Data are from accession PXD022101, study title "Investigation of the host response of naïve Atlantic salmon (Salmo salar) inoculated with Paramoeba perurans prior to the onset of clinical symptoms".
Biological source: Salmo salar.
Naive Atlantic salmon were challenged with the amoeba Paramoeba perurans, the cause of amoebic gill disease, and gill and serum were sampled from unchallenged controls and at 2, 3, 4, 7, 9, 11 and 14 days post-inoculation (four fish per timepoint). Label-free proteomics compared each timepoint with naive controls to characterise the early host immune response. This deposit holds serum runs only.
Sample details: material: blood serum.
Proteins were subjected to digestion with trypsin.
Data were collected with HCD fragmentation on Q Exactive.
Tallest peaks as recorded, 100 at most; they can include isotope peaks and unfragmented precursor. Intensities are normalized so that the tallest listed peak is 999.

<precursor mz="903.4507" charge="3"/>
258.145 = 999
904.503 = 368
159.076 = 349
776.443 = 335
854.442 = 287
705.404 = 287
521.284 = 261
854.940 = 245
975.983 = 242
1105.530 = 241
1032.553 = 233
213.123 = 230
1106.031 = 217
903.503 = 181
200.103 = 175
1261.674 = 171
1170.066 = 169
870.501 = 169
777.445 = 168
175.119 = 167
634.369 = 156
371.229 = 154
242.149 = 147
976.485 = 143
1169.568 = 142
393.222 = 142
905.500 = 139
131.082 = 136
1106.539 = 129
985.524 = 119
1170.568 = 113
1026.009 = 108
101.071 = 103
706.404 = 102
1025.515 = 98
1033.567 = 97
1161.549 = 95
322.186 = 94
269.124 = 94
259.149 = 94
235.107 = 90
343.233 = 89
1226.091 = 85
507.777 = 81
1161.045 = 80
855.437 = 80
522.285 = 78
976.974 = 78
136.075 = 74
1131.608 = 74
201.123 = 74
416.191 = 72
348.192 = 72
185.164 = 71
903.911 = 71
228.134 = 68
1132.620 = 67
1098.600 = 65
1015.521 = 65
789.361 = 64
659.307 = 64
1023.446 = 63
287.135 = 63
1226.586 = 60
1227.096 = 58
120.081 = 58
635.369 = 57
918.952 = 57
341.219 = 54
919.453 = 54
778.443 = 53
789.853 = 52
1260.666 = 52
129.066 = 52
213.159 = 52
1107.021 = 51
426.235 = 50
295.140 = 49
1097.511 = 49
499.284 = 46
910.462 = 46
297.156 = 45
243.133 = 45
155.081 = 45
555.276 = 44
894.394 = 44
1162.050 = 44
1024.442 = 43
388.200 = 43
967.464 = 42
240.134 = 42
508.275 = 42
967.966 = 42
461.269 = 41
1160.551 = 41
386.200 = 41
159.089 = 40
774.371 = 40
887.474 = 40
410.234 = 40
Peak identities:
m/z 101.071: immonium Q
m/z 120.081: immonium F
m/z 129.066: int GA
m/z 131.082: a(2)
m/z 155.081: int PG
m/z 159.076: b(2)
m/z 175.119: y(1)
m/z 185.164: int VI-CO
m/z 200.103: int QA
m/z 201.123: int SL
m/z 213.159: int VI
m/z 228.134: int VQ
m/z 240.134: b(3)-H2O
m/z 242.149: int IQ
m/z 243.133: int LE
m/z 258.145: b(3)
m/z 259.149: b(3) isotope
m/z 322.186: y(2)
m/z 341.219: int VIQ
m/z 343.233: a(4)
m/z 371.229: b(4)
m/z 393.222: y(3)
m/z 426.235: int PGASL
m/z 499.284: b(5)
m/z 521.284: y(4)
m/z 522.285: y(4) isotope
m/z 555.276: int PGASLE
m/z 634.369: y(5)
m/z 635.369: y(5) isotope
m/z 659.307: b(6)
m/z 705.404: y(6)
m/z 706.404: y(6) isotope
m/z 776.443: y(7)
m/z 777.445: y(7) isotope
m/z 778.443: y(7) 2nd isotope
m/z 887.474: y(8)-NH3
m/z 910.462: y(17)-NH3++
m/z 918.952: y(17)++
m/z 919.453: y(17)++ isotope
m/z 967.464: y(18)-NH3++
m/z 967.966: y(18)-NH3++ isotope
m/z 975.983: y(18)++
m/z 976.485: y(18)++ isotope
m/z 1015.521: y(9)-NH3
m/z 1023.446: b(9)
m/z 1024.442: b(9) isotope
m/z 1025.515: y(19)++
m/z 1026.009: y(19)++ isotope
m/z 1032.553: y(9)
m/z 1105.530: y(20)++
m/z 1106.031: y(20)++ isotope
m/z 1106.539: y(20)++ 2nd isotope
m/z 1131.608: y(10)
m/z 1132.620: y(10) isotope
m/z 1160.551: y(21)-H2O++
m/z 1161.045: y(21)-NH3++
m/z 1161.549: y(21)-NH3++ isotope
m/z 1162.050: y(21)-NH3++ 2nd isotope
m/z 1169.568: y(21)++
m/z 1170.066: y(21)++ isotope
m/z 1170.568: y(21)++ 2nd isotope
m/z 1226.091: y(22)++
m/z 1226.586: y(22)++ isotope
m/z 1227.096: y(22)++ 2nd isotope
m/z 1260.666: y(11)
Suggested sequence: SAVIQC[Carbamidomethyl]VNEPGASLEVQQAAIQAFR plus a sodium ion in place of a proton (+21.982 Da), site not determined (prob. 0.90)